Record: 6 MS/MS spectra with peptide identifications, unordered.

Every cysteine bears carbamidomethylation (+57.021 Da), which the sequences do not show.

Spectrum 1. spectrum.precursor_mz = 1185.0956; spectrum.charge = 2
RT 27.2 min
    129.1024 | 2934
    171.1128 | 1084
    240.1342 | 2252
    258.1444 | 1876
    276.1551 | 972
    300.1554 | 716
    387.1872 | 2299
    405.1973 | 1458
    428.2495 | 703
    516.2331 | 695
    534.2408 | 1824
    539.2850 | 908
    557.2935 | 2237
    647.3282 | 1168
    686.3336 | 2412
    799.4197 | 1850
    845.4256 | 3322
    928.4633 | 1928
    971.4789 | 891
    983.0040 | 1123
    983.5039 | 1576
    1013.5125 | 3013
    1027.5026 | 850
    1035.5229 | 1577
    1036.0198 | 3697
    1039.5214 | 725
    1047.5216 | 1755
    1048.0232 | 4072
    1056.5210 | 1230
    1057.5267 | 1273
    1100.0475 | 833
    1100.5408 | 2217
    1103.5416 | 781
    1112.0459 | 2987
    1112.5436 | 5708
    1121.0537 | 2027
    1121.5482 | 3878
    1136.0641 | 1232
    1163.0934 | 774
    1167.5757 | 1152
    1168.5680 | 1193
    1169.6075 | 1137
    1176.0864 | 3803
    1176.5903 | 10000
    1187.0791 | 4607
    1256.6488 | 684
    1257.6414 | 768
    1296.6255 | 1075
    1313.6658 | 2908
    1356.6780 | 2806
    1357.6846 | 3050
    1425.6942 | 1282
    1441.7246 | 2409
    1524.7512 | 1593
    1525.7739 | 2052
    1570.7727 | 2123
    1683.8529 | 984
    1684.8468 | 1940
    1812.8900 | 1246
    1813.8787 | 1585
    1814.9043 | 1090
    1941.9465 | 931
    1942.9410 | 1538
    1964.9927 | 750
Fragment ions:
y1-H2O	129.10
b2	171.11
y2-H2O	258.14
y2	276.16
b3	300.16
y3-H2O	387.19
y3	405.20
b4	428.25
y4-H2O	516.23
y4	534.24
b5-H2O	539.29
b5	557.29
y5	647.33
b6	686.33
b7	799.42
y7	845.43
b8	928.46
y17²⁺	971.48
b18²⁺	983.00
b18²⁺ M+1	983.50
y9	1013.51
y18²⁺	1035.52
y18²⁺ M+1	1036.02
b19²⁺	1047.52
b19²⁺ M+1	1048.02
b9	1056.52
b9 M+1	1057.53
y19²⁺	1100.05
b20-NH3²⁺	1103.54
b20²⁺	1112.05
b20²⁺ M+1	1112.54
y10	1169.61
precursor-H2O²⁺	1176.09
precursor-NH3²⁺	1176.59
y11	1256.65
y11 M+1	1257.64
y12	1313.67
b12	1356.68
b12 M+1	1357.68
y13	1441.72
b14	1524.75
y14	1570.77
y15	1683.85
y15 M+1	1684.85
y16	1812.89
y16 M+1	1813.88
y17	1941.95
y17 M+1	1942.94
b18	1964.99
Candidate: VAEKEELEQGSRPAPTLEEEK (confidence 0.99)
Bond coverage: 17 of 20
Protein's organism: Homo sapiens
Residues whose order the peaks leave open: V1-A2, P13-A14, P15-T16

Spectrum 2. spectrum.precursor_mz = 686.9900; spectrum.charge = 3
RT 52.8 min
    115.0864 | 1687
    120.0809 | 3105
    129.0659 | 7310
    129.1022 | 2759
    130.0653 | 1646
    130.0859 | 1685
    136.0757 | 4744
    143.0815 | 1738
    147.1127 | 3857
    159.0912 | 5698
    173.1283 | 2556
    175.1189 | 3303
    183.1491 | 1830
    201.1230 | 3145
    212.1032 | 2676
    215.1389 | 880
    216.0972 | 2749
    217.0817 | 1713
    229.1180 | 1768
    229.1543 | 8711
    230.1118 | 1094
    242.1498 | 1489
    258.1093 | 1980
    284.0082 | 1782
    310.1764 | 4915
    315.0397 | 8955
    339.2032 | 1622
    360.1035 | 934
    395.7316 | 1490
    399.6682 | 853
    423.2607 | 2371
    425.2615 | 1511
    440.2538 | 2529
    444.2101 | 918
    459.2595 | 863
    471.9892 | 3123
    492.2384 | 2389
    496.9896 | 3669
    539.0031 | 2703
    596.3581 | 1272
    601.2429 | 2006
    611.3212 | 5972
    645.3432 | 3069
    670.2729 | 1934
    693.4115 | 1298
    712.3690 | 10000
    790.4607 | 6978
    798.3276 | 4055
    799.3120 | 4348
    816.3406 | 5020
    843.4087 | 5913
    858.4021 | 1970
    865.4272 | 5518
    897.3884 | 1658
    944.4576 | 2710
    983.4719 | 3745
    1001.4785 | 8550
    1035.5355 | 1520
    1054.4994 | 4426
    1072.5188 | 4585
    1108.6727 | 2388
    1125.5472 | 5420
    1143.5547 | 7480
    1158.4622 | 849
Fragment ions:
int(AA-CO)	115.09
b2	129.07
y1-H2O	129.10
y1-NH3	130.09
imm. Y	136.08
int(AA)	143.08
y1	147.11
int(TV-CO)	173.13
int(TV)	201.12
int(NT)	216.10
int(DL)	229.12
a3	230.11
int(VAA)	242.15
b3	258.11
y2	310.18
int(EDD)	360.10
y3	423.26
int(DLNT)	444.21
y9-H2O²⁺	492.24
b6	601.24
y5	611.32
y6	712.37
b8-H2O	798.33
b8-NH3	799.31
b8	816.34
y7	843.41
b9-H2O	897.39
y8	944.46
y9-H2O	983.47
y9	1001.48
y10-H2O	1054.50
y10	1072.52
y11-H2O	1125.55
y11	1143.55
Candidate: GAEDDLNTVAAGTMTGMLYK at M+1 (confidence 0.90)
Bond coverage: 14 of 19
Residues whose order the peaks leave open: G1-A2, D4-L6, N7-T8, G16-M17

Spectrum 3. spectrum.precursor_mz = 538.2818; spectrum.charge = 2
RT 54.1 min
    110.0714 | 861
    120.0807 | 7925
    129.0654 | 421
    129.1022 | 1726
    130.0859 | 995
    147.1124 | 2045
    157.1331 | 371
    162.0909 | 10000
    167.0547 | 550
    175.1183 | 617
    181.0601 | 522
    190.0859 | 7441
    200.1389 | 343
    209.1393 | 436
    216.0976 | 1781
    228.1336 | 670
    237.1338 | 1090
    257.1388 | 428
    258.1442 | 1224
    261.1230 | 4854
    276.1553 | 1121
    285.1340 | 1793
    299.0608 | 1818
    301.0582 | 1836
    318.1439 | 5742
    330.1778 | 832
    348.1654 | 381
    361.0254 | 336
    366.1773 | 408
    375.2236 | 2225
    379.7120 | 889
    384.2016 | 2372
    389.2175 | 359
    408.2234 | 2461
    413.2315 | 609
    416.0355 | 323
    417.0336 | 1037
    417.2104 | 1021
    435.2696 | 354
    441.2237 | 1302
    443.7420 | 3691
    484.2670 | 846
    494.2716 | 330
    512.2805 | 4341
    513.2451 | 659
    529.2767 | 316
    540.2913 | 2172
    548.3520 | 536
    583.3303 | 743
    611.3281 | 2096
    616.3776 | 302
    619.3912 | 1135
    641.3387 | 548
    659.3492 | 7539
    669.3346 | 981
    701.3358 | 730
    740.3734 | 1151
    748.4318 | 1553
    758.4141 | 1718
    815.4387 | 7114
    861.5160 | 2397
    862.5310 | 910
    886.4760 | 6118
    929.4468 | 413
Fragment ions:
imm. H	110.07
imm. F	120.08
int(AG)	129.07
y1-H2O	129.10
y1-NH3	130.09
y1	147.11
a1	162.09
b1	190.09
int(HV-CO)	209.14
int(AGV)	228.13
int(HV)	237.13
int(FH-CO)	257.14
y2-H2O	258.14
b2	261.12
y2	276.16
int(FH)	285.13
b3	318.14
y5²⁺	330.18
int(HVE-H2O)	348.17
int(HVE)	366.18
y3	375.22
y6²⁺	379.71
int(VFH)	384.20
a4	389.22
y7²⁺	408.22
b4	417.21
int(GVFH)	441.22
y8²⁺	443.74
y4-H2O	494.27
y4	512.28
int(FHVE)	513.25
precursor-H2O²⁺	529.28
y5-H2O	641.34
y5	659.35
b6	701.34
y6	758.41
y7	815.44
y8	886.48
b8	929.45
Candidate: (ac)-FAGVFHVEK (confidence 0.99)
Bond coverage: 8 of 8
Protein's organism: Homo sapiens
Residues whose order the peaks leave open: none

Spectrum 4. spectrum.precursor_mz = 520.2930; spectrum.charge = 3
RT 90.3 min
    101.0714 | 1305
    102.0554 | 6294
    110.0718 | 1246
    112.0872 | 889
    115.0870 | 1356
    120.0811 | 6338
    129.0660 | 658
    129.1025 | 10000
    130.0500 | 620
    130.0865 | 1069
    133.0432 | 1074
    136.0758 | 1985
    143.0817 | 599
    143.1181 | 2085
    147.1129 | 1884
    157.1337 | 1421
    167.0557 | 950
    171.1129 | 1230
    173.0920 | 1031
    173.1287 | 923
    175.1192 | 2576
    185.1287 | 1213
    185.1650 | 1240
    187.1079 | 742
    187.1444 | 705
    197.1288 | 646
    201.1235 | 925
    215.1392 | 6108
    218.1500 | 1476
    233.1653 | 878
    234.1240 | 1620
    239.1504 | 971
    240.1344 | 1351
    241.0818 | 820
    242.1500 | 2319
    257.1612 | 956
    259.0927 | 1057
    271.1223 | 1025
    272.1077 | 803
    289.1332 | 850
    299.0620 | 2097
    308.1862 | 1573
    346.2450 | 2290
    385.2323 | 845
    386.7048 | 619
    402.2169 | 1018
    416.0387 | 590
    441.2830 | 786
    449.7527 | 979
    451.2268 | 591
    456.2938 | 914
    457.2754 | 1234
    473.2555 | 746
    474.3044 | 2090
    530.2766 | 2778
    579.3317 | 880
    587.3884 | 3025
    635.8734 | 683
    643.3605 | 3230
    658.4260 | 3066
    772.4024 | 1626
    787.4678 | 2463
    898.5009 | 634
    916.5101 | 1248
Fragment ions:
imm. Q	101.07
imm. E	102.06
y1-H2O	129.10
y1-NH3	130.09
a1	133.04
y1	147.11
y2-NH3	201.12
y2	218.15
int(LAG)	242.15
b2-H2O	271.12
b2-NH3	272.11
b2	289.13
y3	346.25
y7-H2O²⁺	385.23
b7²⁺	386.70
b3	402.22
int(ALQK)	441.28
y8-H2O²⁺	449.75
b8²⁺	451.23
y4-H2O	456.29
y4-NH3	457.28
b4	473.26
y4	474.30
b5	530.28
y11²⁺	579.33
y5	587.39
y12²⁺	635.87
b6	643.36
y6	658.43
b7	772.40
y7	787.47
y8-H2O	898.50
y8	916.51
Candidate: CKLAGLEEALQKAK (confidence 0.99)
Bond coverage: 12 of 13
Protein's organism: Homo sapiens
Residues whose order the peaks leave open: C1-K2

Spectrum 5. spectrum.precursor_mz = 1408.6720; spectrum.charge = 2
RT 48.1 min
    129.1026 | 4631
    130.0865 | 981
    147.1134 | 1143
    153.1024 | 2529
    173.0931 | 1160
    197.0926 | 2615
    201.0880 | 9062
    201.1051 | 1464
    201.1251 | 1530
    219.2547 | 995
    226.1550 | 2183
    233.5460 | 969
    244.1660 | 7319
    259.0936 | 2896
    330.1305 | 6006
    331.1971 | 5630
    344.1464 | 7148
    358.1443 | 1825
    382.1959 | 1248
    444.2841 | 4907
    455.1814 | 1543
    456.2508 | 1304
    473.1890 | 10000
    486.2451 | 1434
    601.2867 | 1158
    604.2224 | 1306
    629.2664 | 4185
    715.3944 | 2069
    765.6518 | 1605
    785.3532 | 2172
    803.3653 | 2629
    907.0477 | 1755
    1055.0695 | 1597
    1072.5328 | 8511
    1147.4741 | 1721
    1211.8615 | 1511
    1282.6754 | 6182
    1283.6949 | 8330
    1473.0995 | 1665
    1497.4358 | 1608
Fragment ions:
y1-H2O	129.10
y1-NH3	130.09
y1	147.11
int(AT)	173.09
b2-H2O	197.09
int(AE)	201.09
int(IS)	201.13
y2-H2O	226.16
y2	244.17
int(EE)	259.09
int(AEE)	330.13
y3	331.20
b3	344.15
int(PME)	358.14
y4	444.28
b4-H2O	455.18
b4	473.19
b5	604.22
y7	715.39
b7-H2O	785.35
b7	803.37
y10	1072.53
y12	1282.68
Candidate: (ac)-TAEEMKATESGAQSAPLPMEGVDISPK (confidence 0.90)
Bond coverage: 11 of 26
Protein's organism: Homo sapiens
Residues whose order the peaks leave open: T1-E3, K6-A7, T8-A15, P16-L17, P18-E20, G21-D23

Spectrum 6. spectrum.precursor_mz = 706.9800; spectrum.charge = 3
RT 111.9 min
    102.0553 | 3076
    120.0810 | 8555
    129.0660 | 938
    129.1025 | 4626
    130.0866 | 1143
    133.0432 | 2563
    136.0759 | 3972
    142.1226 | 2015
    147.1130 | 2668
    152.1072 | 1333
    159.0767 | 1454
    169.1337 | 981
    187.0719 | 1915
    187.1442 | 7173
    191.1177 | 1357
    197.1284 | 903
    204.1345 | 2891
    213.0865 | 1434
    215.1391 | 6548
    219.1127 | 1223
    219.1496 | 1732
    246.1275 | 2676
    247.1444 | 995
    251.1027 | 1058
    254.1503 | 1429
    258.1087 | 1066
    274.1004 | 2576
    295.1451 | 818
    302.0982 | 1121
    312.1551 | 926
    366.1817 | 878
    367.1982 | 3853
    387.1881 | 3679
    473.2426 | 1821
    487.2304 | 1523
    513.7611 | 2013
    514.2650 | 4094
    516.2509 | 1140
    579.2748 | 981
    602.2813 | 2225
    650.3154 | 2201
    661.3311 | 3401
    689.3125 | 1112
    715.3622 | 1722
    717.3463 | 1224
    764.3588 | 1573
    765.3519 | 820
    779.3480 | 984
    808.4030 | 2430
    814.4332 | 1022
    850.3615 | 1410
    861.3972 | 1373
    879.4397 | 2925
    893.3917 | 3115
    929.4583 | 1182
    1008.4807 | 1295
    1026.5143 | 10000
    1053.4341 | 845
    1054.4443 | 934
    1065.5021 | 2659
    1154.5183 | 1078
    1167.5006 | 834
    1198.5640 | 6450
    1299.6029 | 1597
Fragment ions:
imm. E	102.06
imm. F	120.08
y1-H2O	129.10
y1-NH3	130.09
imm. C(cam)	133.04
imm. Y	136.08
y1	147.11
y2	204.13
int(GEA)	258.11
int(AFF)	366.18
y3	367.20
y4	514.27
b5	579.27
b6	650.32
y5	661.33
b7	764.36
y6	808.40
y7	879.44
b8	893.39
y8	1008.48
b9	1053.43
b9 M+1	1054.44
y9	1065.50
Candidate: KYGETANECGEAFFFYGK at M+1 (confidence 0.90)
Bond coverage: 13 of 17
Protein's organism: Homo sapiens
Residues whose order the peaks leave open: K1-T5
Likely also present: LTGDPDVLEYYK [z=2] - b2 215.14, b4 387.19, y3 473.24, y4 602.28, y5 715.36, y6 814.43, y7 929.46, y8 1026.51, y10 1198.56, y11 1299.60

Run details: The analysed material came from Homo sapiens. The proteins underwent trypsin digestion. Fragmentation was done with HCD.